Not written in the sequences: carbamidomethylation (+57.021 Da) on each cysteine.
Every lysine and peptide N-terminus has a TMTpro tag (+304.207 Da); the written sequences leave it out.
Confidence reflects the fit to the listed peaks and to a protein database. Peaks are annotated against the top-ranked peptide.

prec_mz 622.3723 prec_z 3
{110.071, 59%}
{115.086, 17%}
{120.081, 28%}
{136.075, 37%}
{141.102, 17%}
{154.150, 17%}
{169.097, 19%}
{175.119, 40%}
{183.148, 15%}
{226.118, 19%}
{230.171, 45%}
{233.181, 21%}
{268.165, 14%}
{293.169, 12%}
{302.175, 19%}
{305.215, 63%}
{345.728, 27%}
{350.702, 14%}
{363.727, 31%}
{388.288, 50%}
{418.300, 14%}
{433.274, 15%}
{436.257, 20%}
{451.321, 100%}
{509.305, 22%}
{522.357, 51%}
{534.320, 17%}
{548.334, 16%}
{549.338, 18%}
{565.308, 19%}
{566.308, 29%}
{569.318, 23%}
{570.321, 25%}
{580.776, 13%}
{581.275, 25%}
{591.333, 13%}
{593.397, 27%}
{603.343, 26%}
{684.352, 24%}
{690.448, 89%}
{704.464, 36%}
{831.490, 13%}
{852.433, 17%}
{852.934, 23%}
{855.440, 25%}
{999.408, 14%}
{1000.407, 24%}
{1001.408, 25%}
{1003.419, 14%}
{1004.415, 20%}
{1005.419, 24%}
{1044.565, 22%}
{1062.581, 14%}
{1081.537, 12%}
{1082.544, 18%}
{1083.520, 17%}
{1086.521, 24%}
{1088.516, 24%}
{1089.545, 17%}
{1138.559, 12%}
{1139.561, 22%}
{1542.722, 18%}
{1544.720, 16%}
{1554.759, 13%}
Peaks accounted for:
mz,ion
268.165,int(PLG)
305.215,intact tag
345.728,y4++
433.274,b1+
451.321,y1+
509.305,y8-NH3++
522.357,y2+
534.320,b2+
593.397,y3+
603.343,b3-H2O+
690.448,y4+
831.490,b5+
1044.565,b8-H2O+
1062.581,b8+
Peptide: QTSPLGSSLPAAK (prob. 99%)
Chemical formula: C70[13C]14H143N17[15N]4O25
Precursor mass error: +1.9 ppm
Share of listed intensity explained: 31%
Backbone bonds with an ion: 8 of 12
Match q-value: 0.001
Precursor neutral mass: 1864.095 Da
Residues whose order the peaks leave open: S3-L5, G6-S8

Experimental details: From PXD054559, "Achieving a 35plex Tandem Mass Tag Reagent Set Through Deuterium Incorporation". Organism: Homo sapiens. Experimental condition: material: cells. The protease here was trypsin. MS/MS fragmentation: HCD.